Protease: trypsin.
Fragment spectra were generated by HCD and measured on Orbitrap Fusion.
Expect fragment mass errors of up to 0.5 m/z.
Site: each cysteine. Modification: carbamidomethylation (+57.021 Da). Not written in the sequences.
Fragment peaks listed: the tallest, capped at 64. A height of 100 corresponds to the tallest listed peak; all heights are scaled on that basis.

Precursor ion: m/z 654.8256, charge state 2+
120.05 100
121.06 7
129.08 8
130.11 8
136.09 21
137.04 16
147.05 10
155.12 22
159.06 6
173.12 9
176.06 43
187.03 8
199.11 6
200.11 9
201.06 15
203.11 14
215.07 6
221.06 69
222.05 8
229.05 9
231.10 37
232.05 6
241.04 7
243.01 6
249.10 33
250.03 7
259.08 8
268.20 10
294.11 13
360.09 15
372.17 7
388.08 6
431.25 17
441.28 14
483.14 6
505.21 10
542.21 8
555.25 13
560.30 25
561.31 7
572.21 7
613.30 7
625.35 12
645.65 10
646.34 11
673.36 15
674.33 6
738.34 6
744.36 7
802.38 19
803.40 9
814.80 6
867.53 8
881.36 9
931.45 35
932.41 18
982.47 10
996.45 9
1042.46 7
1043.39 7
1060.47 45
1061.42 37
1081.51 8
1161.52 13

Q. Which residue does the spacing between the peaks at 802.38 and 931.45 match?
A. A difference of 129.07 is observed; it matches glutamate (E), residue mass 129.04.

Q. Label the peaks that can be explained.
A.
m/z 155.12: y1
m/z 268.20: y2
m/z 431.25: y3
m/z 560.30: y4
m/z 673.36: y5
m/z 802.38: y6
m/z 931.45: y7
m/z 1060.47: y8
m/z 1161.52: y9
m/z 249.10: b2
m/z 542.21: y4-H2O
m/z 1042.46: y8-H2O
m/z 1043.39: y8-NH3
m/z 572.21: y9-H2O++
m/z 231.10: b2-H2O
m/z 360.09: b3-H2O
m/z 221.06: a2
m/z 645.65: parent-H2O++
m/z 136.09: Imm-Y
m/z 561.31: y4 iso1
m/z 674.33: y5 iso1
m/z 803.40: y6 iso1
m/z 932.41: y7 iso1
m/z 1061.42: y8 iso1

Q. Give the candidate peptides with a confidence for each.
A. FTEEEIEYLK(+8), 99%

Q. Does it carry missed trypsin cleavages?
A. There are none.

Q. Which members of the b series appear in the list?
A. b2.